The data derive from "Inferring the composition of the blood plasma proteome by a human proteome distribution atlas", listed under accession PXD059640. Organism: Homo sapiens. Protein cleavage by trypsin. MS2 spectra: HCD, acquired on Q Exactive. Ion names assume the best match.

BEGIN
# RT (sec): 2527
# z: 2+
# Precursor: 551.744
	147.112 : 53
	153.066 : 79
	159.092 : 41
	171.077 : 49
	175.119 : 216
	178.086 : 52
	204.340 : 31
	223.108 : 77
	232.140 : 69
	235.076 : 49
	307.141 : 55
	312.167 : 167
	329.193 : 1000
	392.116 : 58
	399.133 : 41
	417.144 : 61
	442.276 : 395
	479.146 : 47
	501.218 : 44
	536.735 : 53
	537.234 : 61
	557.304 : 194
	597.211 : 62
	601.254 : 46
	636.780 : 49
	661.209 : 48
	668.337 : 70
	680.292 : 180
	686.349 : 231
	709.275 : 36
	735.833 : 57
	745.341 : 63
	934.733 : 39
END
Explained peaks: 175.119 (y1), 232.140 (y2), 235.076 (int(SM[+15.9949])), 312.167 (y3-NH3), 329.193 (y3), 399.133 (b4-H2O), 417.144 (b4), 442.276 (y4), 479.146 (int(SM[+15.9949]ED)), 557.304 (y5), 597.211 (b6-CH4SO), 661.209 (b6), 668.337 (y6-H2O), 686.349 (y6)
Match: [-17.0265]-QASM[+15.9949]EDIPGR
Confidence: secure, 99%
Mods: cyclisation to pyroglutamate on the N-terminus and oxidation on M4
Elemental formula: C44H71N13O18S
Bond coverage: 6 of 9
Measured neutral mass: 1101.473 Da